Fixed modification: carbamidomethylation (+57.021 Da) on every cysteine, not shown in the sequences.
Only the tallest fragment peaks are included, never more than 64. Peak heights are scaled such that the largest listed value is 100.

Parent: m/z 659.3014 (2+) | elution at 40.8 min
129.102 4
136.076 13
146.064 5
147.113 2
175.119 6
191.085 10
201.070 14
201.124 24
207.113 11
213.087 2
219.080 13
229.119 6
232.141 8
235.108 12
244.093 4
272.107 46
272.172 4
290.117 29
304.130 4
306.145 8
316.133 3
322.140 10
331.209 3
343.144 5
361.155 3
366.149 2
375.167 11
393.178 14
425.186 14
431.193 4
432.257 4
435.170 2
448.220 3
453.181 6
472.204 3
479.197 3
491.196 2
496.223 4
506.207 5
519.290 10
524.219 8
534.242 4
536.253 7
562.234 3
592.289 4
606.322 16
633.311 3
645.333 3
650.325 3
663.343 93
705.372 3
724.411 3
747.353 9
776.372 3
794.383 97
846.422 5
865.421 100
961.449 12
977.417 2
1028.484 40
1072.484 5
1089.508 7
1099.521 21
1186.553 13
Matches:
  MSAYAMGSSTVGR - confident, 99%
Chemical formula: C53H88N16O19S2
Precursor error: +2.2 ppm
Bonds covered: 12 of 12
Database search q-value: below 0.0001
Fragment annotation:
865.421 y9
794.383 y8
663.343 y7
272.107 b3-H2O
1028.484 y10
290.117 b3
201.124 TV internal
1099.521 y11
606.322 y6
425.186 a4
393.178 SAYA internal
201.070 b2-H2O
1186.553 y12
219.080 b2
136.076 imm Y
235.108 AY internal
207.113 AY-CO internal
519.290 y5
322.140 SAY internal
191.085 a2
524.219 b5
306.145 AYA internal
232.141 y2
175.119 y1
453.181 b4
506.207 b5-H2O
496.223 a5
432.257 y4
304.130 SAY-H2O internal
331.209 y3
645.333 y7-H2O
776.372 y8-H2O
366.149 YAM internal
435.170 b4-H2O
Probably mixed in: DIQDVNVEEEK, 2+, precursor 659.31. Ions: y1 147.113, b2 229.119, b4 472.204, y4 534.242, y5 633.311, y6 747.353, y7 846.422, y8 961.449, y9 1089.508

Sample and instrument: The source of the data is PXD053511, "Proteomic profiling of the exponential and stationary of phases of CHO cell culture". Sample origin: Cricetulus griseus. Sample conditions: strain: CHO-K1GS (non-antibody producing); material: cell pellet; medium: CD FortiCHO with 4 mM L-glutamine; treatment: cycloheximide before harvest; dose: 100 µg/ml for 5 min; time: 96 h (exponential phase). The protease here was trypsin. The fragmentation method was HCD, and the measurements were made on Orbitrap Eclipse.